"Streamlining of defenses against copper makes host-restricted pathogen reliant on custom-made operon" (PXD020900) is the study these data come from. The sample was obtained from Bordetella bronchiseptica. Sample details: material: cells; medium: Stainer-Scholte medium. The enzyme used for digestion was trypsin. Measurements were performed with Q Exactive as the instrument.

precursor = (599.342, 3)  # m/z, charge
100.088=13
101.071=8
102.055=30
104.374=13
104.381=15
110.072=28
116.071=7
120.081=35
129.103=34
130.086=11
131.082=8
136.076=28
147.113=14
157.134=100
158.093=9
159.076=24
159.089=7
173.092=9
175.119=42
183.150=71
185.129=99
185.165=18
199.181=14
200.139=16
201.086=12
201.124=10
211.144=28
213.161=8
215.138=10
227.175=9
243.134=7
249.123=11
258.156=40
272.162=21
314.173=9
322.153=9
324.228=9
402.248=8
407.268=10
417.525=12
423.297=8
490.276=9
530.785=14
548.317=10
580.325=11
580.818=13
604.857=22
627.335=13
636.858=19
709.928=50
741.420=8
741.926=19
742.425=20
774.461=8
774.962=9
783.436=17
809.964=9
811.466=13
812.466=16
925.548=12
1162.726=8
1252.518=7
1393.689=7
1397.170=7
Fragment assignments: 175.119 -> y1 +R; 322.153 -> y2 +M[Oxidation]; 530.785 -> y9++; 580.325 -> y10++ +V; 636.858 -> y11++ +L; 741.926 -> y13++ +PI; 185.129 -> b2 +LA; 314.173 -> b3 +E; 811.466 -> b15++; 158.093 -> y1-NH3; 258.156 -> y2-CH4SO; 783.436 -> y7-CH4SO; 548.317 -> y10-CH4SO++; 604.857 -> y11-CH4SO++; 709.928 -> y13-CH4SO++; 157.134 -> a2; 324.228 -> internal PIL; 423.297 -> internal PILV; 102.055 -> Imm-E; 742.425 -> y13++ M+1
What it could be:
1. LAEPILVGRPSVIEM[Oxidation]R	0.90
Chemical formula: C79H138N22O23S | Intensity explained: 46% | Bond coverage: 7 of 15 | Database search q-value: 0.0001 | Species: Bordetella bronchiseptica | Residues the ladder does not order: L1-A2, P4-I5, G8-E14